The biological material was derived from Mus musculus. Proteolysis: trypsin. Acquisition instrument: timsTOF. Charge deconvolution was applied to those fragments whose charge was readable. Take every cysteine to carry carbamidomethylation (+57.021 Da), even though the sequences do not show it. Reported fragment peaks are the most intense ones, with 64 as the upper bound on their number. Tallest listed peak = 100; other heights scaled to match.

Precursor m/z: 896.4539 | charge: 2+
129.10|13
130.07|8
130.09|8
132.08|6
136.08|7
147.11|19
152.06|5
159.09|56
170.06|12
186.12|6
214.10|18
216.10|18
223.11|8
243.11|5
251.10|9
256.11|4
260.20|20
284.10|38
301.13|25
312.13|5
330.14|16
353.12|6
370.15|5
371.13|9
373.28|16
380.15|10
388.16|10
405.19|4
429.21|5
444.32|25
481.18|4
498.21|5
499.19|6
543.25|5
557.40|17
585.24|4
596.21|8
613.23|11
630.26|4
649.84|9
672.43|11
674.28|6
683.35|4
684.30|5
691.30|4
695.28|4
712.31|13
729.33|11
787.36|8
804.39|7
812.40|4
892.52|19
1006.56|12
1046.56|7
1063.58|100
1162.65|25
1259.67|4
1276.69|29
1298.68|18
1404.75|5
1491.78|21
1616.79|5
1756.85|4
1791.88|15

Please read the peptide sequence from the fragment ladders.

Precursor: m/z 896.4539; charge: 2+; neutral mass: 1790.893 Da.

y ions: C-terminus first, starting mass water plus a proton (19.018):
y1 147.11: +128.09 = K
y2 260.20: +113.09 = L/I
y3 373.28: +113.08 = L/I
y4 444.32: +71.04 = A
y5 557.40: +113.08 = L/I
y6 672.43: +115.03 = D
y8 892.52: +220.09 = possibly G + Y
y9 1006.56: +114.04 = N
y10 1063.58: +57.02 = G
y11 1162.65: +99.07 = V
y12 1276.69: +114.04 = N
y13 1404.75: +128.06 = Q
y14 1491.78: +87.03 = S
Remaining mass between the last y ion and MH+: 300.12 = possibly H + Y, or N + W

b series | from N-terminus | start H+ (1.007):
b2 301.13: +300.12 = possibly H + Y, or N + W
b3 388.16: +87.03 = S
b5 630.26: +242.10 = possibly N + Q
b6 729.33: +99.07 = V

The steps fix {300.12}SQNVGN{220.09}DLALLK, where a mass stands for residues that they leave open. I and L are not distinguished.

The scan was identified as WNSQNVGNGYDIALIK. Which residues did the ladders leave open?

Gap 300.12 -> WN (300.122)
Gap 220.09 -> GY (220.085)
The peptide's calculated mass is 1790.895 Da.

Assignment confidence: high, 99%
Ion assignments: 129.10 = y1-H2O, 130.09 = y1-NH3, 136.08 = immonium Y, 147.11 = y1, 159.09 = immonium W, 216.10 = internal SQ, 243.11 = internal QN, 260.20 = y2, 284.10 = b2-NH3, 301.13 = b2, 312.13 = internal NSQ-H2O, 330.14 = internal NSQ, 370.15 = b3-H2O, 371.13 = b3-NH3, 373.28 = y3, 388.16 = b3, 429.21 = internal SQNV, 444.32 = y4, 498.21 = b4-H2O, 499.19 = b4-NH3, 557.40 = y5, 613.23 = b5-NH3, 630.26 = b5, 672.43 = y6, 712.31 = b6-NH3, 729.33 = b6, 892.52 = y8, 1006.56 = y9, 1046.56 = y10-NH3, 1063.58 = y10, 1162.65 = y11, 1259.67 = y12-NH3, 1276.69 = y12, 1404.75 = y13, 1491.78 = y14